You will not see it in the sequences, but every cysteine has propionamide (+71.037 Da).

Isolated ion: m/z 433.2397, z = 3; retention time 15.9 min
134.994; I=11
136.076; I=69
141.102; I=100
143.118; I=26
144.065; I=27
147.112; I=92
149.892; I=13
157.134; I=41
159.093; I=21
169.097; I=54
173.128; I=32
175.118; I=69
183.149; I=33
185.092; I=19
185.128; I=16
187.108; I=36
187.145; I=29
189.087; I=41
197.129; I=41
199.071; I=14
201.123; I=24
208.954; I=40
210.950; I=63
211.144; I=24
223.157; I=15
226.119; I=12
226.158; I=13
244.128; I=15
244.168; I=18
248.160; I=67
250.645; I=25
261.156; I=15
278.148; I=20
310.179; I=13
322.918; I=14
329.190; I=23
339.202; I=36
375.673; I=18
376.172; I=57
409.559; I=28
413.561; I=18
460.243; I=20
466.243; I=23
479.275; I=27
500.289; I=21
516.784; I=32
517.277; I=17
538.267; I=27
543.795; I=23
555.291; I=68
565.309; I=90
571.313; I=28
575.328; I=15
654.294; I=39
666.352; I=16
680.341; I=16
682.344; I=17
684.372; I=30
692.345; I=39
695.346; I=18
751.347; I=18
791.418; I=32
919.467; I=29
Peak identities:
  141.102 a2
  169.097 b2
  175.118 y1
  278.148 y5^2
  329.190 y3
  339.202 internal PLQ
  409.559 y11^3
  460.243 y8^2
  516.784 y9^2
  538.267 y5-17
  555.291 y5
  565.309 y10^2
  575.328 internal PLQVH
  692.345 y6
  791.418 y7
  919.467 y8
Proposed peptides:
* APPLQVHPEGPR: almost certain
Monoisotopic mass: 1296.6939 Da; Explained intensity: 34%; Bond coverage: 9 of 11; Neutral mass: 1296.697 Da; Termini: one end was not made by the enzyme; Order not shown by the fragments: P8-E9, G10-P11

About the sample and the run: Cleaved with trypsin. Instrument = Orbitrap Exploris 240; fragmentation = HCD.